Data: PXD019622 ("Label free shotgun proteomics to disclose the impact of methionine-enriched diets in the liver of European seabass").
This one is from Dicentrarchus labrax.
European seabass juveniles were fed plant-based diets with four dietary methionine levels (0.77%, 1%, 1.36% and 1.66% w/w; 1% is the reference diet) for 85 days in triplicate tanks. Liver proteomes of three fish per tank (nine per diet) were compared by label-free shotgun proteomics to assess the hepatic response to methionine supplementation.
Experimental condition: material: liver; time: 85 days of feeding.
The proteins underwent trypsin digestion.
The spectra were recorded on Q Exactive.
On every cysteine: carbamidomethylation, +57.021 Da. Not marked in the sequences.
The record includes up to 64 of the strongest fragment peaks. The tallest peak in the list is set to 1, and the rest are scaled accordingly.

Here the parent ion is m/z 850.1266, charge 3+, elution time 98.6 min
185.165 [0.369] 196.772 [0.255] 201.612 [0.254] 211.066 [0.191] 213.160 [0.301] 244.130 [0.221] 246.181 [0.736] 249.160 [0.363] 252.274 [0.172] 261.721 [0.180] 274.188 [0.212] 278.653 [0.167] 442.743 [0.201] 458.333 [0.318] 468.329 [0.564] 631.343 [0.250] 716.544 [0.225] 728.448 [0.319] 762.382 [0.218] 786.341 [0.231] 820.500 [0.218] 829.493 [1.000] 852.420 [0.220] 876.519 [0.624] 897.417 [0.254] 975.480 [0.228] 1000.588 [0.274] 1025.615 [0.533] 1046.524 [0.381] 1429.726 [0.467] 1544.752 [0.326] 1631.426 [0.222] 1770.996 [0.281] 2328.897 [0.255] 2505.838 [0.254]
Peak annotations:
246.181 → y2
458.333 → y4
876.519 → y8
762.382 → y14 2+
213.160 → b2
468.329 → b4
728.448 → b6
829.493 → b7
1025.615 → b9
1429.726 → b13
1544.752 → b14
274.188 → b5-H2O 2+
185.165 → a2
244.130 → DK internal
Best hit: LVVRPYTPVSSDDDKGFVDLVVK [0.90]
Modified residues: none; Elemental formula: C116H186N28O36; Theoretical neutral mass: 2547.3585 Da; Precursor mass error: -0.2 ppm; Backbone bonds with an ion: 10 of 22; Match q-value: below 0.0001; Protein: NADH-cytochrome b5 reductase (LOC127359285, A0A8C4I1R2); Position in protein: 102-124; Organism: Dicentrarchus labrax; Order not shown by the fragments: L1-V2, V3-R4, P5-Y6, P8-V9, S10-D13, G16-D19, L20-V21, V22-K23